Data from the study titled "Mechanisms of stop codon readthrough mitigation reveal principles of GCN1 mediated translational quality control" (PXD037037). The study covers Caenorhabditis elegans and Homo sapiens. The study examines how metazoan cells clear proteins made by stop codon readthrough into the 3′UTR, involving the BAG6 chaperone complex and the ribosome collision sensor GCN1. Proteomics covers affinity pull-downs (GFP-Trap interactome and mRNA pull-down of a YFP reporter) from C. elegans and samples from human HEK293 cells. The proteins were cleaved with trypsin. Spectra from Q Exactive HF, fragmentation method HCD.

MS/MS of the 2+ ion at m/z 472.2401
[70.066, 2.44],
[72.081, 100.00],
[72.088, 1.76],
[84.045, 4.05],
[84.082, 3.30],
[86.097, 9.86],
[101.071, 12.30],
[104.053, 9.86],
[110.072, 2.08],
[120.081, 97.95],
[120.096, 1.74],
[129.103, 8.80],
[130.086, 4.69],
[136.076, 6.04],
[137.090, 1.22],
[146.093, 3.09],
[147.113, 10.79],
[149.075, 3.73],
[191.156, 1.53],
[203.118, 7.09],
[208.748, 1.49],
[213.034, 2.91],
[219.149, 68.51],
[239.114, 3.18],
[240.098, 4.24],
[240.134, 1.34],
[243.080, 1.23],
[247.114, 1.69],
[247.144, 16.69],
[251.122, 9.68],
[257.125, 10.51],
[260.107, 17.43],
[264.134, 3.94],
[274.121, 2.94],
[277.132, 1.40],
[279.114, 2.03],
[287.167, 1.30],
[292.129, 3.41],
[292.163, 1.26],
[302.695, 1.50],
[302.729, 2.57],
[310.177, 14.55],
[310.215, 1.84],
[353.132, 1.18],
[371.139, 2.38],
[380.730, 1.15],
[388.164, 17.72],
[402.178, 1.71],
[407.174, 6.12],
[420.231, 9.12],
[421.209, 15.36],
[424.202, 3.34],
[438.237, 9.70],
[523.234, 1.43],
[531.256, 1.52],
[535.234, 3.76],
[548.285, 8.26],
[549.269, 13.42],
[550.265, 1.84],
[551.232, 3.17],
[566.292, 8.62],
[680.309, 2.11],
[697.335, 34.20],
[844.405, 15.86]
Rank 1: VFMQQYK
Confidence: near certain
Other candidates: -
Modified residues: none; Formula: C44H66N10O11S; Theoretical neutral mass: 942.4633 Da; Mass error: +2.5 ppm; Intensity explained: 84%; Backbone bonds with an ion: 6 of 6; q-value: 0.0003
Explained peaks:
ion	m/z
imm. V	72.081
imm. Q-NH3	84.045
imm. K-NH3	84.082
imm. Q	101.071
imm. M	104.053
imm. F	120.081
y1-H2O	129.103
y1-NH3	130.086
imm. Y	136.076
y1	147.113
a2	219.149
b2	247.144
internal QQ	257.125
internal MQ	260.107
internal QY-CO	264.134
internal QY	292.129
y2	310.177
internal MQQ	388.164
internal FMQ	407.174
y3-NH3	421.209
y3	438.237
internal FMQQ	535.234
y4-H2O	548.285
y4-NH3	549.269
internal MQQY	551.232
y4	566.292
y5-NH3	680.309
y5	697.335
y6	844.405